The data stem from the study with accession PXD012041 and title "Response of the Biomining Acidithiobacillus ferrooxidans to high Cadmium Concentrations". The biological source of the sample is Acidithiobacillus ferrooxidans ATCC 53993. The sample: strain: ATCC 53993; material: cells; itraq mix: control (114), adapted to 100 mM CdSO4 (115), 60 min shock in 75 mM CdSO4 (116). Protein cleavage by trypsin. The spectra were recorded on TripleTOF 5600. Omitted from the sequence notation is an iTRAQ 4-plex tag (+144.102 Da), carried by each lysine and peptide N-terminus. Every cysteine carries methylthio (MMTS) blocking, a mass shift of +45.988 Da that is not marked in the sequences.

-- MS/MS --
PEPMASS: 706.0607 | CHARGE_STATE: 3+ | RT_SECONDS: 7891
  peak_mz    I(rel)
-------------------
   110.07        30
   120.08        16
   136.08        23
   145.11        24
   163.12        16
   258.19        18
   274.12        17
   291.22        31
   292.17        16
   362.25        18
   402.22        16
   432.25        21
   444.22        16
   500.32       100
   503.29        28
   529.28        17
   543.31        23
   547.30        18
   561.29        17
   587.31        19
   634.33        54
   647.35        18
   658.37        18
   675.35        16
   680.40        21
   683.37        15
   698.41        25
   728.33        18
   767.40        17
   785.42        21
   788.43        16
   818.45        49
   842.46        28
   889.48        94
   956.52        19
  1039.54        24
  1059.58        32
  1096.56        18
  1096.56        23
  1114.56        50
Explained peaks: 432.25 [y4], 503.29 [y5], 634.33 [y6], 818.45 [y8], 889.48 [y9], 1059.58 [y11], 258.19 [b1], 500.32 [b3], 698.41 [b5], 842.46 [b7], 956.52 [b8], 1114.56 [b10], 680.40 [b5-H2O], 1039.54 [b9-H2O], 1096.56 [b10-H2O]
Proposed peptide: LIEPTSGNTGIALAMAASVR, very strong, 99%
Modifications: only the fixed ones
Elemental formula: C88[13C]3H158N25[15N]O29S
Mass error: +5.8 ppm
Bonds covered: 12 of 19
Protein: Cysteine synthase (cysM, A0A2W1K267)
Position in protein: 64-83
Organism: Acidithiobacillus ferrooxidans
Residues whose order the peaks leave open: I2-E3, P4-T5, S6-G7, L13-A14, A17-R20